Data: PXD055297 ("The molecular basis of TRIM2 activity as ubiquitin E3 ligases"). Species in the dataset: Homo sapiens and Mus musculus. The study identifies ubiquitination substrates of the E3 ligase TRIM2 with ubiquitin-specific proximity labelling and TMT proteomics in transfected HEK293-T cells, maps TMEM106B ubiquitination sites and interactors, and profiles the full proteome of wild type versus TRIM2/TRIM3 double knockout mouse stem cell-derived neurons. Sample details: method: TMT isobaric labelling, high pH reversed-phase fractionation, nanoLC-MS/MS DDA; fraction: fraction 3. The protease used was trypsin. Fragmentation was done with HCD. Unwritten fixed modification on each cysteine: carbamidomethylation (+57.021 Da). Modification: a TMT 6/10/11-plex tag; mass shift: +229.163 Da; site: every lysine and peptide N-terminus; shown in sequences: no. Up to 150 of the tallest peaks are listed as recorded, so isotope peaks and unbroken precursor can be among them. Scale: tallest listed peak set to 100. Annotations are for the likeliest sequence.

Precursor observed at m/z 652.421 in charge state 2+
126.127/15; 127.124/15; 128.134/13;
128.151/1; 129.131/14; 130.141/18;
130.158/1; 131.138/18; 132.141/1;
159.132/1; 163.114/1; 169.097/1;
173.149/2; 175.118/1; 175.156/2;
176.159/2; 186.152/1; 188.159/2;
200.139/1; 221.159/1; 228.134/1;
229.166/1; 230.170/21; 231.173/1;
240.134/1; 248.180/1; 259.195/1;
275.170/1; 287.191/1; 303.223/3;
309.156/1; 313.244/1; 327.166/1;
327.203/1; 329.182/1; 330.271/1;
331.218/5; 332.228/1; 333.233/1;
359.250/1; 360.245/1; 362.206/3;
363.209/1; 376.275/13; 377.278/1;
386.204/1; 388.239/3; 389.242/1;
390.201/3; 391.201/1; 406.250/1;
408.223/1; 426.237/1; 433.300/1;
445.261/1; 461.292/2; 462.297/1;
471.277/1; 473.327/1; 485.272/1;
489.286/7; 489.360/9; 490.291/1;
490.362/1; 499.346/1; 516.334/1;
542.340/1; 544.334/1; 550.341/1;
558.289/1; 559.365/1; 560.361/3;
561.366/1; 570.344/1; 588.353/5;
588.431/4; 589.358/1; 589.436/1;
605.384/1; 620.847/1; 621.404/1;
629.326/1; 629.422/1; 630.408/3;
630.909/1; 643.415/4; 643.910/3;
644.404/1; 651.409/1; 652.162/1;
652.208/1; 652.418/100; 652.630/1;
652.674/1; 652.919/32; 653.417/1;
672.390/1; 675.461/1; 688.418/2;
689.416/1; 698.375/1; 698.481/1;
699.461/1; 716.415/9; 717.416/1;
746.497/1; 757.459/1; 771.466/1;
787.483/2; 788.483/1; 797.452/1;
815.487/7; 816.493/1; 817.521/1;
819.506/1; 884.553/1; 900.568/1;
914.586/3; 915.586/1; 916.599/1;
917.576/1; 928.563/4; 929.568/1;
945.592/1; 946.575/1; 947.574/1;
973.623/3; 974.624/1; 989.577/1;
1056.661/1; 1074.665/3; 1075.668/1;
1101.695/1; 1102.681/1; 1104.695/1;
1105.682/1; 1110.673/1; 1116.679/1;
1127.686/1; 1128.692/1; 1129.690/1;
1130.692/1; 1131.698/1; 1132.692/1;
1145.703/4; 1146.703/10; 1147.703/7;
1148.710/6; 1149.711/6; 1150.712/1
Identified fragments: 376.275 is y1+ +K; 489.360 is y2+ +L; 588.431 is y3+ +V; 916.599 is y6+ +TVQ; 973.623 is y7+ +G; 331.218 is b1+ +T; 388.239 is b2+ +G; 489.286 is b3+ +T; 588.353 is b4+ +V; 716.415 is b5+ +Q; 815.487 is b6+ +V; 928.563 is b7+ +L; 359.250 is y1-NH3+; 698.481 is y4-H2O+; 699.461 is y4-NH3+; 471.277 is b3-H2O+; 570.344 is b4-H2O+; 303.223 is a1+; 360.245 is a2+; 461.292 is a3+; 560.361 is a4+; 688.418 is a5+; 787.483 is a6+; 900.568 is a7+; 643.415 is prec-H2O++; 652.418 is prec++; 200.139 is internal VQ-CO; 228.134 is internal VQ; 327.203 is internal VQV; 329.182 is internal TVQ; 386.204 is internal GTVQ; 230.170 is intact tag; 126.127 is tag reporter; 127.124 is tag reporter; 128.134 is tag reporter; 129.131 is tag reporter; 130.141 is tag reporter; 131.138 is tag reporter; 132.141 is tag reporter M+1; 231.173 is intact tag M+1; 377.278 is y1+ M+1; 389.242 is b2+ M+1; 462.297 is a3+ M+1; 490.291 is b3+ M+1; 490.362 is y2+ M+1; 561.366 is a4+ M+1; 589.358 is b4+ M+1; 589.436 is y3+ M+1; 652.919 is prec++ M+1; 653.417 is prec++ M+2; 689.416 is a5+ M+1; 717.416 is b5+ M+1; 788.483 is a6+ M+1; 816.493 is b6+ M+1; 929.568 is b7+ M+1; 974.624 is y7+ M+1
Best match: TGTVQVLK, confident
Intensity explained: 79%
Bonds covered: 7 of 7
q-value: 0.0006
Precursor neutral mass: 1302.827 Da